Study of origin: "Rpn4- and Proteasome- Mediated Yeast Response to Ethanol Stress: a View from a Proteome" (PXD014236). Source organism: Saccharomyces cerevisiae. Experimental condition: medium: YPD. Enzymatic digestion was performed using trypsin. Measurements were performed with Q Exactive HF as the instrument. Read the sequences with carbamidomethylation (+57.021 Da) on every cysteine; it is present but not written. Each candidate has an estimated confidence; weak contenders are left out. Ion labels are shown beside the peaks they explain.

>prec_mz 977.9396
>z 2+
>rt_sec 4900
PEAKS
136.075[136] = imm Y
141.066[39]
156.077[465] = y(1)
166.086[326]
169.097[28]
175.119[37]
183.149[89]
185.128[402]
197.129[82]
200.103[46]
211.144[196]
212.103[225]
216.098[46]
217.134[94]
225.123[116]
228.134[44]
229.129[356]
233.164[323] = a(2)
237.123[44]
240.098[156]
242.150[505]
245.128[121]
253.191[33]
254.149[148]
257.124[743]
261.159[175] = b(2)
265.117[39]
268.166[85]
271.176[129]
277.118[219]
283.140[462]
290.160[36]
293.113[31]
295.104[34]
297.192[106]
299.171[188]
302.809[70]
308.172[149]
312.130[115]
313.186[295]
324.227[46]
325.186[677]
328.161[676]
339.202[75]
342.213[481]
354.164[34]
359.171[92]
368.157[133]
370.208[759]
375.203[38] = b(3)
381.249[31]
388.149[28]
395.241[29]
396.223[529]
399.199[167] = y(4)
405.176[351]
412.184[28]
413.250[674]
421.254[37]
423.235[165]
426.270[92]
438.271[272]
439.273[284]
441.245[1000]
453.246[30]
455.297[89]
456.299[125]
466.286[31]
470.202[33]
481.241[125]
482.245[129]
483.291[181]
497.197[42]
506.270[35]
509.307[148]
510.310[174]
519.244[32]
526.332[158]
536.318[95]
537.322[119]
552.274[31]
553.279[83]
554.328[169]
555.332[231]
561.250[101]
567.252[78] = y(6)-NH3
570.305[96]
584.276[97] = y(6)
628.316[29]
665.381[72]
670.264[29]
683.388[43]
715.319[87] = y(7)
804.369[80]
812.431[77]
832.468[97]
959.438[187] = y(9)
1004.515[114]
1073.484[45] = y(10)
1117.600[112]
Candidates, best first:
1. FLNNTYENPFMNASGVH (prob. 60%)